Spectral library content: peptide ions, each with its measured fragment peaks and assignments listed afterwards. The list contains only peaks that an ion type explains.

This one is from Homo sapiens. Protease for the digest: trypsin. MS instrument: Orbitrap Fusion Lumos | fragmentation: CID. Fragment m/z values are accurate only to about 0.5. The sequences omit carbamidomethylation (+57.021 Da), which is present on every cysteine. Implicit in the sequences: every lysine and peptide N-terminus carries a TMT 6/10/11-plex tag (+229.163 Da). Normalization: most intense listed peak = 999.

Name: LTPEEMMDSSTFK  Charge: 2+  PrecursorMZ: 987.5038
315.27 -> 50 "a(1)"
343.26 -> 155 "b(1)"
376.28 -> 100 "y(1)"
416.33 -> 39 "a(2)"
444.35 -> 336 "b(2)"
523.42 -> 102 "y(2) or b(3)-H2O"
624.54 -> 60 "y(3)"
670.51 -> 138 "b(4)"
711.48 -> 77 "y(4)"
765.92 -> 33 "y(11)++"
771.47 -> 39 "a(5)"
780.57 -> 38 "y(5)-H2O"
798.58 -> 803 "y(5)"
799.52 -> 239 "b(5)"
816.54 -> 52 "y(12)++"
913.59 -> 130 "y(6)"
930.62 -> 111 "b(6)"
978.63 -> 143 "precursor-H2O++"
1044.62 -> 137 "y(7)"
1061.52 -> 106 "b(7)"
1175.72 -> 224 "y(8)"
1176.68 -> 794 "b(8)"
1177.75 -> 38 "b(8) 13C"
1263.77 -> 48 "b(9)"
1286.70 -> 30 "y(9)-H2O"
1304.70 -> 193 "y(9)"
1350.77 -> 49 "b(10)"
1433.78 -> 92 "y(10)"
1451.72 -> 52 "b(11)"
1512.80 -> 44 "y(11)-H2O"
1530.83 -> 999 "y(11)"
1531.85 -> 88 "y(11) 13C"
1580.85 -> 57 "b(12)-H2O"
1598.84 -> 101 "b(12)"
1613.83 -> 34 "y(12)-H2O"
1631.84 -> 366 "y(12)"
1632.79 -> 26 "y(12) 13C"
How sure: secure, 99%